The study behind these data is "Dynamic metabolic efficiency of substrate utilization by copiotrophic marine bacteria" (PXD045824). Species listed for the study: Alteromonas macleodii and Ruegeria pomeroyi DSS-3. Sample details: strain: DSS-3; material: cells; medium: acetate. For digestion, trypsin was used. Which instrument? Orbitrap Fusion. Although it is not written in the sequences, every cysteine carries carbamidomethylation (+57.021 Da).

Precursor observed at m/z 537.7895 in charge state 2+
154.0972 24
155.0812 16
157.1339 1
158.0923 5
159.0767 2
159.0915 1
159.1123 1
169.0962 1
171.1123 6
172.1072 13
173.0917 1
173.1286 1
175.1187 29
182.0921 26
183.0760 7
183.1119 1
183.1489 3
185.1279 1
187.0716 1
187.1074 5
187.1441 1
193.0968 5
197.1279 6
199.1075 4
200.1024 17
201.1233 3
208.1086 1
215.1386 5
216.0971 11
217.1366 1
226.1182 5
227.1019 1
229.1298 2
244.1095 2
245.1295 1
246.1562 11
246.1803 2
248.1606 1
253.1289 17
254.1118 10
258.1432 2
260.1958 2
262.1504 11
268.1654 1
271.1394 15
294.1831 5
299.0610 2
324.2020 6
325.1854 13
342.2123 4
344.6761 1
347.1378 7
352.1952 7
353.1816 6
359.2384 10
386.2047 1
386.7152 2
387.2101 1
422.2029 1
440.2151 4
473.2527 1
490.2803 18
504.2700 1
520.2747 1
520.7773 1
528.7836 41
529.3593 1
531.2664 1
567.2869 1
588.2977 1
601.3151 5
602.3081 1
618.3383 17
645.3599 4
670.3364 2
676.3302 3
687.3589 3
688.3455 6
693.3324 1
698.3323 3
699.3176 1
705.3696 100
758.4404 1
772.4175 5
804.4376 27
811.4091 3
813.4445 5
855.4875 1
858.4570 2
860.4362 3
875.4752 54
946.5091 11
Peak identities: y(1) at 175.12, y(2) at 246.16, y(3) at 359.24, y(4) at 490.28, y(5) at 618.34, y(6) at 705.37, y(7) at 804.44, y(8) at 875.48, y(9) at 946.51, b(2) at 200.10, b(3) at 271.14, y(1)-NH3 at 158.09, y(2)-NH3 at 229.13, y(3)-NH3 at 342.21, y(4)-NH3 at 473.25, y(5)-NH3 at 601.32, y(6)-H2O at 687.36, y(6)-NH3 at 688.35, y(6)-NH3++ at 344.68, b(2)-H2O at 182.09, b(2)-NH3 at 183.08, b(3)-H2O at 253.13, b(3)-NH3 at 254.11, b(4)-H2O at 352.20, b(4)-NH3 at 353.18, b(5)-NH3 at 440.22, b(6)-H2O at 567.29, b(7)-H2O at 698.33, b(7)-NH3 at 699.32, b(8)-H2O at 811.41, a(2) at 172.11, p-H2O++ at 528.78, int(LA-CO) at 157.13, int(VS-CO) at 159.11, int(VS-H2O) at 169.10, int(AV) at 171.11, int(LA) at 185.13, int(VS) at 187.11, int(SQ) at 216.10, int(ML-CO) at 217.14, int(ML) at 245.13, int(AVS) at 258.14, int(SQM) at 347.14, int(AVSQ) at 386.20
Match: QAAVSQMLAR (confident, 99%)
Modified residues: none
Intensity explained: 76%
Bond coverage: 9 of 9
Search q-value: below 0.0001
Measured neutral mass: 1073.564 Da